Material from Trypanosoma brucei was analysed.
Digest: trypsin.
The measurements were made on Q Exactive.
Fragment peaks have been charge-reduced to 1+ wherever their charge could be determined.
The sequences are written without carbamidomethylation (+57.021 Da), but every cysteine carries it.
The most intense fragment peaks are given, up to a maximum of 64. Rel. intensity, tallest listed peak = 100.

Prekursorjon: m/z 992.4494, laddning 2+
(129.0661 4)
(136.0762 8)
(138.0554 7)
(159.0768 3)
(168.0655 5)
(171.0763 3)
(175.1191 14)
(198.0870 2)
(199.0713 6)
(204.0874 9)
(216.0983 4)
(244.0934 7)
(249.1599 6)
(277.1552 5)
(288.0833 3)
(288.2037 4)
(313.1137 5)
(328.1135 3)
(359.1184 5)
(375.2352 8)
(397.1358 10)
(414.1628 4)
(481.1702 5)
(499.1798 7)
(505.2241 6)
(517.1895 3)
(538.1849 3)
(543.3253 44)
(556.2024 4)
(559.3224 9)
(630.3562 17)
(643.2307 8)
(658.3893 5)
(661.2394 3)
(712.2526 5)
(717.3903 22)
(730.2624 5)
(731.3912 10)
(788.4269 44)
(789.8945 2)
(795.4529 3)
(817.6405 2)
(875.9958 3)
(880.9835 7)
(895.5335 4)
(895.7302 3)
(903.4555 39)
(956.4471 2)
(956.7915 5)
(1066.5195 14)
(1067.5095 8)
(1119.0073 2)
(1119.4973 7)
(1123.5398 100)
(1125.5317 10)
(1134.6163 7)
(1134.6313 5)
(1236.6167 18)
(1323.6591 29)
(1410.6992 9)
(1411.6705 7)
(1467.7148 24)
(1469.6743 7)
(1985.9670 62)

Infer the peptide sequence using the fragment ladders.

From precursor m/z 992.4494 and charge 2+, the neutral mass comes to 1982.884 Da.

Start at 19.018 (water plus a proton) and follow the y series from the C-terminus:
y1 175.1191: +156.1013 = R
y2 288.2037: +113.0846 = L/I
y3 375.2352: +87.0315 = S
y5 543.3253: +168.0901 = a gap that could be A + P
y6 630.3562: +87.0309 = S
y7 717.3903: +87.0341 = S
y8 788.4269: +71.0366 = A
y9 903.4555: +115.0286 = D
y10 1066.5195: +163.0640 = Y
y11 1123.5398: +57.0203 = G
y12 1236.6167: +113.0769 = L/I
y13 1323.6591: +87.0424 = S
y14 1410.6992: +87.0401 = S
y15 1467.7148: +57.0156 = G
From: last y ion; to: whole peptide (MH+); difference: 516.18 = a gap of unknown composition

The b series goes from the N-terminus, and its starting value is a proton (1.007):
b(n) 129.0661: +128.0588 = a gap that could be Q, or A + G
b(n) 244.0934: +115.0273 = D
b(n) 359.1184: +115.0250 = D
b(n) 517.1895: +158.0711 = a gap that could be A + S, or G + T
b(n) 661.2394: +144.0499 = a gap that could be G + S

These singly charged ions give only part of the sequence: <gap 128.0588>DD<gap 158.0711>GSSLGYDASS<gap 168.0901>SLR. L = Leu or Ile.

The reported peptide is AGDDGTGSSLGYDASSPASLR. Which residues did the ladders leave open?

- AG: calculated 128.059, observed 128.0588
- GT: calculated 158.069, observed 158.0711
- PA: calculated 168.090, observed 168.0901
Whole peptide: calculated 1982.882 Da, measured 1982.884.

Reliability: high
Labelled peaks: b(2) at 129.0661; imm(Y) at 136.0762; internal GT at 159.0768; y(1) at 175.1191; a(3) at 216.0983; b(3) at 244.0934; internal GDD at 288.0833; y(2) at 288.2037; b(4) at 359.1184; y(3) at 375.2352; b(6)-H2O at 499.1798; b(6) at 517.1895; y(5) at 543.3253; b(7)-H2O at 556.2024; y(6) at 630.3562; b(8)-H2O at 643.2307; b(8) at 661.2394; y(7) at 717.3903; b(9)-H2O at 730.2624; y(8) at 788.4269; y(9) at 903.4555; y(10) at 1066.5195; y(11) at 1123.5398; y(12) at 1236.6167; y(13) at 1323.6591; y(14) at 1410.6992; y(15) at 1467.7148